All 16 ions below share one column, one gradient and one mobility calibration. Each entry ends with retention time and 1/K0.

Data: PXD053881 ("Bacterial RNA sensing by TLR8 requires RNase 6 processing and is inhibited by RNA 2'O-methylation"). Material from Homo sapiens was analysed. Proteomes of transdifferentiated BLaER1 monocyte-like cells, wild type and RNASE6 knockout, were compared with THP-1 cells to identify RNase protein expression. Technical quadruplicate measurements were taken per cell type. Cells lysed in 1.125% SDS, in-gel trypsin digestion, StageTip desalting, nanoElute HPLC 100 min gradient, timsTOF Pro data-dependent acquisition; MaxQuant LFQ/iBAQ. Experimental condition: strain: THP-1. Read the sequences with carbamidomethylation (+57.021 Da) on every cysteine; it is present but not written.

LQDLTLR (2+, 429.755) RT 30.2 min; 1/K0 = 0.801
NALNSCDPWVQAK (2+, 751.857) RT 43.1 min; 1/K0 = 1.006
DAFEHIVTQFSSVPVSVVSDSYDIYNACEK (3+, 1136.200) RT 91.0 min; 1/K0 = 1.090
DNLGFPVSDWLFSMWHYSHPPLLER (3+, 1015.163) RT 94.6 min; 1/K0 = 1.097
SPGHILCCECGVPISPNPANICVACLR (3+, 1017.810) RT 72.4 min; 1/K0 = 1.026
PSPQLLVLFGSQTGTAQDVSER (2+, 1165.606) RT 80.8 min; 1/K0 = 1.284
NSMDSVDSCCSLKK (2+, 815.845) RT 14.4 min; 1/K0 = 1.065
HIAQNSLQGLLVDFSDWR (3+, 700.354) RT 87.5 min; 1/K0 = 0.883
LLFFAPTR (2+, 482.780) RT 67.7 min; 1/K0 = 0.823
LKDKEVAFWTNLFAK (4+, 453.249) RT 74.8 min; 1/K0 = 0.796
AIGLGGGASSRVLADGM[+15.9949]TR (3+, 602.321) RT 19.8 min; 1/K0 = 0.833
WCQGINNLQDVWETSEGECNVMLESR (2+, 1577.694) RT 84.5 min; 1/K0 = 1.447
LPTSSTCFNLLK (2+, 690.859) RT 62.5 min; 1/K0 = 0.977
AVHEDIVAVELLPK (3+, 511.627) RT 65.1 min; 1/K0 = 0.817
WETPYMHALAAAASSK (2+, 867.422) RT 63.8 min; 1/K0 = 1.082
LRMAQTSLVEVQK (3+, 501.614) RT 24.9 min; 1/K0 = 0.828